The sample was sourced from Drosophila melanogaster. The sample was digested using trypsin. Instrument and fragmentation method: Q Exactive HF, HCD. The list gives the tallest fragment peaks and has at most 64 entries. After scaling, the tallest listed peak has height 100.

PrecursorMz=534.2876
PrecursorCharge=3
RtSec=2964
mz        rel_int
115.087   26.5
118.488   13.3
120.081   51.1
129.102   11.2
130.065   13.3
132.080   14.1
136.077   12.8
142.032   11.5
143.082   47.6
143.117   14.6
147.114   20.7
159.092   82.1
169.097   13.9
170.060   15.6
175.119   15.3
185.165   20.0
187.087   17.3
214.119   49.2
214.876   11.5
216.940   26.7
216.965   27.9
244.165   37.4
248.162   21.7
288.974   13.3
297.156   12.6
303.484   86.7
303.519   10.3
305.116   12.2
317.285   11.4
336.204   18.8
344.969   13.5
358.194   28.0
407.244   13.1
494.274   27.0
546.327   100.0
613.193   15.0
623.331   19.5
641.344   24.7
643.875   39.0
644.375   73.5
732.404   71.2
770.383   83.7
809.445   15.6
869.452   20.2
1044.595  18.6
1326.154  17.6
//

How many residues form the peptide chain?
Residues: 14.

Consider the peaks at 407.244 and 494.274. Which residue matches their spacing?
Gap: 87.030 | Match: serine (S) | Residue mass: 87.032

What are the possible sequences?
#1 VVHASFEVWGLQTK [99%]

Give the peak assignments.
120.081: imm F, 129.102: y1-H2O, 147.114: y1, 159.092: imm W, 248.162: y2, 336.204: b3, 358.194: y6-NH3(2+), 407.244: b4, 494.274: b5, 546.327: y5, 623.331: b6-H2O, 641.344: b6, 732.404: y6, 770.383: b7, 869.452: b8